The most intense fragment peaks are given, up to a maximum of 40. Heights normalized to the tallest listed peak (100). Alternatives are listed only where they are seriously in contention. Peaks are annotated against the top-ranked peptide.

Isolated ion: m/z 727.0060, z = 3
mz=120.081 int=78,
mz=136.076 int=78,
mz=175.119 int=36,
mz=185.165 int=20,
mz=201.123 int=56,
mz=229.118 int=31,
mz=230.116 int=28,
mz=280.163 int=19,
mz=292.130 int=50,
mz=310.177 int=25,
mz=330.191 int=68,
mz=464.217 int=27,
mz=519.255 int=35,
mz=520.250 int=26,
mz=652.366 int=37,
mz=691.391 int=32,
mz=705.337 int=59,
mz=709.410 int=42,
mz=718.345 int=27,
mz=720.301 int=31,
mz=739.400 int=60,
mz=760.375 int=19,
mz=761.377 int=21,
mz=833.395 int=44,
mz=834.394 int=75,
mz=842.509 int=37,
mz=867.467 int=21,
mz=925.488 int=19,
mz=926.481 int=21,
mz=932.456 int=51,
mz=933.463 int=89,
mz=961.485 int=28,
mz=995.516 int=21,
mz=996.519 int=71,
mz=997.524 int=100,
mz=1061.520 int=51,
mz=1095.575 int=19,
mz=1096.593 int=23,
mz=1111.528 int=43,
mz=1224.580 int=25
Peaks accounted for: 120.081 = imm(F), 136.076 = imm(Y), 230.116 = b3, 292.130 = GAY internal, 310.177 = y2, 464.217 = b5, 652.366 = y6, 720.301 = PC[+57.0215]TFVD internal, 739.400 = y7, 867.467 = y8, 996.519 = y9, 1111.528 = y10
Proposed peptide: TGAYAPC[+57.0215]TFVDEQSGTALYK
Confidence: fairly high, 90%
Chemical formula: C96H143N23O33S
Protein match: Probable CDP-diacylglycerol pyrophosphatase (cdh, P9WPG9)
Position in protein: 59-78
Measured neutral mass: 2177.996 Da
Likely interfering peptide: DIYQVQWTEGGR, charge 2, m/z 726.35; its peaks: 175.119 = y1, 229.118 = b2, 519.255 = y5, 705.337 = y6, 833.395 = y7, 932.456 = y8

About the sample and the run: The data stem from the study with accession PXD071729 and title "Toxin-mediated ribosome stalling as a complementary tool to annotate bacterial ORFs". Source species: Mycobacterium tuberculosis H37Rv. Protease for the digest: trypsin. Instrument used: Orbitrap Eclipse.